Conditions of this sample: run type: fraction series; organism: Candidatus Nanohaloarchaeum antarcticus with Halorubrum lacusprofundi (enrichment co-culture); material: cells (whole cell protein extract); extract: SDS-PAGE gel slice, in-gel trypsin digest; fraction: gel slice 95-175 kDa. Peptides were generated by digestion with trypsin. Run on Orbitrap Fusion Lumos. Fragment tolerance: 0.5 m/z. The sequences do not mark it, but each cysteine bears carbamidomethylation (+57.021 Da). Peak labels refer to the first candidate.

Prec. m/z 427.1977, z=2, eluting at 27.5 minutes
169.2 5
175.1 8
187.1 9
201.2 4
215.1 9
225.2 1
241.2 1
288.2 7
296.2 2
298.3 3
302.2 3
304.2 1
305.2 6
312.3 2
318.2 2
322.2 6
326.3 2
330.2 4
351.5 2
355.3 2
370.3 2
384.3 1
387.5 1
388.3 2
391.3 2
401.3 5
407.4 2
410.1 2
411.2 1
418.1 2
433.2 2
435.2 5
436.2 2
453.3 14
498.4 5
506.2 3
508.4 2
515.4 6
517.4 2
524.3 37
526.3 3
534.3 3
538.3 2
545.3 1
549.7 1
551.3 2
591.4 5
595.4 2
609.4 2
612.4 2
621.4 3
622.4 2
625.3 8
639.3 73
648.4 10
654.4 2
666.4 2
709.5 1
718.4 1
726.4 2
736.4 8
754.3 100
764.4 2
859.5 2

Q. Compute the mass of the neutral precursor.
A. Using (m/z − 1.00728) × 2, the mass is 852.381 Da.

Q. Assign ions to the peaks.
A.
  175.1 y1 +R
  322.2 y2 +F
  453.3 y3 +M
  524.3 y4 +A
  639.3 y5 +D
  754.3 y6 +D
  215.1 b2 +VD
  330.2 b3 +D
  305.2 y2-NH3
  435.2 y3-H2O
  506.2 y4-H2O
  736.4 y6-H2O
  187.1 a2
  302.2 a3

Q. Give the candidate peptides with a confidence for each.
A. VDDAMFR
Reliability: secure

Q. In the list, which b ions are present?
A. b2 and b3.

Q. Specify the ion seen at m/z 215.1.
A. Assignment for m/z 215.1: b2, i.e. the first 2 residues (VD), charge 1+.

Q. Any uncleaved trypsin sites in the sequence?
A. No site was missed.